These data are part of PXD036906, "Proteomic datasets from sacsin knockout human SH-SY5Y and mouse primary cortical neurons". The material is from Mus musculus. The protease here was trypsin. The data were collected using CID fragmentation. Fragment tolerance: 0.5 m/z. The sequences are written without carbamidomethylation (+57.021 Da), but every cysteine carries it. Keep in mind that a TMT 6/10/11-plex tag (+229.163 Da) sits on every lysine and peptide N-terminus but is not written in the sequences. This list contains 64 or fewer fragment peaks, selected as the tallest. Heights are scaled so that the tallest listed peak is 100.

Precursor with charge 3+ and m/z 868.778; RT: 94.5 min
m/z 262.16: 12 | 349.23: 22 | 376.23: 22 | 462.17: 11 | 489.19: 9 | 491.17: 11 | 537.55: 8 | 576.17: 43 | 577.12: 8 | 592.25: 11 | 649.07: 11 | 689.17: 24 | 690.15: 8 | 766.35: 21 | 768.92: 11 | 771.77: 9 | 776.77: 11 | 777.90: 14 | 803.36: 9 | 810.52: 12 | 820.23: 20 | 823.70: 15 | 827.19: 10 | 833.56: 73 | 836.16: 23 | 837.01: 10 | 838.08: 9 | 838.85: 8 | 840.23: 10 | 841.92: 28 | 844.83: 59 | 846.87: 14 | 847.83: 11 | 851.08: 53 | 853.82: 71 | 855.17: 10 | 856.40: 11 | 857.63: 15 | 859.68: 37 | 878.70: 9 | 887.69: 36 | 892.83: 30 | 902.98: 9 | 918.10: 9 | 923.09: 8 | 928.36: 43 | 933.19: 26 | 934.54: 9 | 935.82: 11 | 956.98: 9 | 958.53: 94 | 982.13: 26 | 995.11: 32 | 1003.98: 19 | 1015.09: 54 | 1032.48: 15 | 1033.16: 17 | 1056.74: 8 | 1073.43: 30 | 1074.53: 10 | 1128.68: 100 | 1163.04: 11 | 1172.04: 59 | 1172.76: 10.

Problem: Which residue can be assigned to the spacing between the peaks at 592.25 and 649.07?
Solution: The spacing of 56.82 matches glycine (G), whose residue mass is 57.02.

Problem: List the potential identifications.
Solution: SGFAGPVIDPENEELMLNISSR
Estimated confidence: high

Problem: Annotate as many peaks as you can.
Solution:
| m/z | ion |
|---|---|
| 262.16 | y2 |
| 349.23 | y3 |
| 462.17 | y4 |
| 537.55 | b9^2+ |
| 576.17 | y5 |
| 577.12 | y5 isotope |
| 592.25 | b4 |
| 649.07 | b5 |
| 689.17 | y6 |
| 690.15 | y6 isotope |
| 766.35 | y13^2+ |
| 771.77 | b13^2+ |
| 803.36 | y7-NH3 |
| 820.23 | y7 |
| 823.70 | y14^2+ |
| 827.19 | b7-H2O or b14-H2O^2+ |
| 836.16 | b14^2+ |
| 892.83 | b15^2+ |
| 933.19 | y8 |
| 958.53 | b16^2+ or b8 |
| 1015.09 | b17^2+ |
| 1073.43 | b9 |
| 1074.53 | b9 isotope |
| 1128.68 | b19^2+ |
| 1163.04 | b20-H2O^2+ |
| 1172.04 | b20^2+ |